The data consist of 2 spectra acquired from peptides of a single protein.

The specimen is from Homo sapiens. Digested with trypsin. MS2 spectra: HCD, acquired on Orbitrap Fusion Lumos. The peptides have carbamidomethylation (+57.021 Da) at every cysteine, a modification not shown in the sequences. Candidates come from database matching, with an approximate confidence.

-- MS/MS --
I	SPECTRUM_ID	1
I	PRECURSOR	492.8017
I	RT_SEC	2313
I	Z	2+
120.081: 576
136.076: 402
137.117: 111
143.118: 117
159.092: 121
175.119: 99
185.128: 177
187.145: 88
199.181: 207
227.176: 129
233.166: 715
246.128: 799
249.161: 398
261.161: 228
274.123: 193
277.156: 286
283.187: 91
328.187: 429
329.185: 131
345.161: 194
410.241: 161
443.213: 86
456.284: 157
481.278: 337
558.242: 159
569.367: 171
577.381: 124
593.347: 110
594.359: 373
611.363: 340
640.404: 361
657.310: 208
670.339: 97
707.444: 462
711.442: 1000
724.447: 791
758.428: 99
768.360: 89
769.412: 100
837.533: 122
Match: FLLSQLQK[Label:13C(6)15N(2)] [99%]
Fragment ions: 724.447 = y6, 233.166 = a2, 120.081 = imm. F, 611.363 = y5, 261.161 = b2, 329.185 = int(LSQ), 837.533 = y7, 137.117 = y1-H2O, 593.347 = y5-H2O, 283.187 = y2

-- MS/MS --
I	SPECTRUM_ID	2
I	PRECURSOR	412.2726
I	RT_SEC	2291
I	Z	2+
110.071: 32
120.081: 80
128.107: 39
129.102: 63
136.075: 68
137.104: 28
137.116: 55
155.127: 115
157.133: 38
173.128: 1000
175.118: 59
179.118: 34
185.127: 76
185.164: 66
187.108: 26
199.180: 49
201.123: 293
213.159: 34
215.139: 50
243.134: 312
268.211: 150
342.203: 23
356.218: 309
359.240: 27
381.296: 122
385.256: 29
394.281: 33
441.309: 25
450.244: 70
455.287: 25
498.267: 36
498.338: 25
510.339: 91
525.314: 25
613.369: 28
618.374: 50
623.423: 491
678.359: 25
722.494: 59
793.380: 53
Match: TVLELIK[Label:13C(6)15N(2)] [99%]
Fragment ions: 173.128 = a2, 623.423 = y5, 243.134 = int(LE), 356.218 = int(LEL), 201.123 = b2, 268.211 = y2, 381.296 = y3, 155.127 = y1, 510.339 = y4, 185.164 = int(VL-CO), 722.494 = y6, 137.116 = y1-H2O, 215.139 = int(LE-CO), 213.159 = int(VL), 455.287 = int(VLEL), 342.203 = int(VLE)

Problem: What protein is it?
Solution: 2'-5'-oligoadenylate synthase 2 (OAS2, P29728).

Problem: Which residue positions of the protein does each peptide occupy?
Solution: TVLELIK (250-256), FLLSQLQK (623-630).

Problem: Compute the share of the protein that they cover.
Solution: Coverage: 15 of 719 residues, 2%.